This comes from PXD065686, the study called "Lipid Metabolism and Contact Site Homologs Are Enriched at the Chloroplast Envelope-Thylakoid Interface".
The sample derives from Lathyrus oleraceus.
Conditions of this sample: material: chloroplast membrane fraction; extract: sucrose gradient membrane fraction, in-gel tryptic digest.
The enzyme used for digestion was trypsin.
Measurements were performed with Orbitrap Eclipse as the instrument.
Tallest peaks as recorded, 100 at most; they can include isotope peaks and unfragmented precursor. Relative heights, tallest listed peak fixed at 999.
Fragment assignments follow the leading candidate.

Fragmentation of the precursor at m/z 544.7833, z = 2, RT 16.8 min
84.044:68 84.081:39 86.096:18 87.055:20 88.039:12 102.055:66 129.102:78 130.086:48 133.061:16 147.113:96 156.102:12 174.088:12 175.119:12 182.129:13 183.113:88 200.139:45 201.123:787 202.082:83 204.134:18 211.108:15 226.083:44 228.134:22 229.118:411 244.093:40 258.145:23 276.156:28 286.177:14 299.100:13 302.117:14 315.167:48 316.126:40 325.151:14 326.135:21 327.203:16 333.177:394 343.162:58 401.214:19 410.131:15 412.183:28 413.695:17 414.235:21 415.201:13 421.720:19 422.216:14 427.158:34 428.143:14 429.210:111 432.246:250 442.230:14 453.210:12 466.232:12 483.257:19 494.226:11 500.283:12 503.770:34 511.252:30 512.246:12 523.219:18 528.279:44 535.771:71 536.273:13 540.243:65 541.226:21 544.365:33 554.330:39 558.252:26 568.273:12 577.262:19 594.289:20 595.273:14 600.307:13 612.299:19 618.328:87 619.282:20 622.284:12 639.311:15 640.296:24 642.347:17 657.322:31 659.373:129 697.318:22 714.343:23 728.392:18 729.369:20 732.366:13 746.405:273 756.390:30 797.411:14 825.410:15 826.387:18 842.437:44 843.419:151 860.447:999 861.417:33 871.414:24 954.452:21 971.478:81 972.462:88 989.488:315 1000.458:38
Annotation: 84.044 = imm. E-H2O, 84.081 = imm. K-NH3, 86.096 = imm. L/I, 87.055 = imm. N, 102.055 = imm. E, 129.102 = y1-H2O, 130.086 = y1-NH3, 147.113 = y1, 174.088 = int(NS-CO), 200.139 = int(NL-CO), 201.123 = a2, 202.082 = int(NS), 211.108 = b2-H2O, 226.083 = int(EN-H2O), 228.134 = int(NL), 229.118 = b2, 244.093 = int(EN), 258.145 = y2-H2O, 276.156 = y2, 315.167 = a3, 316.126 = int(NSN), 325.151 = b3-H2O, 326.135 = b3-NH3, 327.203 = int(NLV), 333.177 = y3, 343.162 = b3, 412.183 = b4-H2O, 414.235 = y4-H2O, 421.720 = y8-H2O 2+, 422.216 = y8-NH3 2+, 429.210 = int(NSNL), 432.246 = y4, 639.311 = b6-H2O, 640.296 = b6-NH3, 642.347 = y6-NH3, 657.322 = b6, 659.373 = y6, 728.392 = y7-H2O, 746.405 = y7, 756.390 = b7, 842.437 = y8-H2O, 843.419 = y8-NH3, 860.447 = y8, 971.478 = y9-H2O, 972.462 = y9-NH3, 989.488 = y9
Candidate: VENSNLVGEK
Probability correct: 99%
PTMs: none
Theoretical neutral mass: 1087.5510 Da
Cleavages seen: 8 of 9
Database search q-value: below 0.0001
Organism: Pisum sativum
Precursor neutral mass: 1087.552 Da
Residues the ladder does not order: N5-L6